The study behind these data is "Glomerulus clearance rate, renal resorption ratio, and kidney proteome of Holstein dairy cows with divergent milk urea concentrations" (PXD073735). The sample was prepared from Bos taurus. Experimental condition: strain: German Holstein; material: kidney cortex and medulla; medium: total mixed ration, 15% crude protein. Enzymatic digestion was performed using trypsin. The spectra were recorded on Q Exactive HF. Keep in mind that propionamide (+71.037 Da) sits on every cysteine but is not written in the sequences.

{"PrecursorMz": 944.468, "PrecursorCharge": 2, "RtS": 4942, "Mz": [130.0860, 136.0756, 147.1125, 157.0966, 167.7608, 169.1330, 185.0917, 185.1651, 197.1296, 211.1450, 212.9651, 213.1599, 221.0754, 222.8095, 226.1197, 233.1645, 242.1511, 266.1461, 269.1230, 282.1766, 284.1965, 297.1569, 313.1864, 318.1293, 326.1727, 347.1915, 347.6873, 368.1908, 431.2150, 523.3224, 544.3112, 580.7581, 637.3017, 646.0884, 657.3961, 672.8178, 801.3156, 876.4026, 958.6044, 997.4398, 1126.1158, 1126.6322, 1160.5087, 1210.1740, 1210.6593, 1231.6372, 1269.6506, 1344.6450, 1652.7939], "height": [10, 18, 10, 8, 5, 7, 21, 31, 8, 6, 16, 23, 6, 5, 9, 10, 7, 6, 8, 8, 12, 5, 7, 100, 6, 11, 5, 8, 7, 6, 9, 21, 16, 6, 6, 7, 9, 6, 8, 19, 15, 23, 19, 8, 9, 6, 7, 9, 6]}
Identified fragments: 221.0754 is y2 +SD | 318.1293 is y3 +P | 431.2150 is y4 +L | 185.0917 is b2 +SP | 801.3156 is b8 | 997.4398 is b10 +PV | 1160.5087 is b11 +Y | 1344.6450 is b13 +LA | 157.0966 is a2 | 544.3112 is internal PVYLA | 657.3961 is internal PVYLAL | 136.0756 is immonium Y
Shortlist:
1) SPEEGAETPVYLALLPSD (0.90)
Elemental formula: C84H130N18O31; Theoretical neutral mass: 1886.9149 Da; Explained intensity: 39%; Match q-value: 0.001; Organism: Bos taurus; Peptide ends: one end was not made by the enzyme; Order not shown by the fragments: S1-P2, E3-T8, P9-V10, L12-A13, S17-D18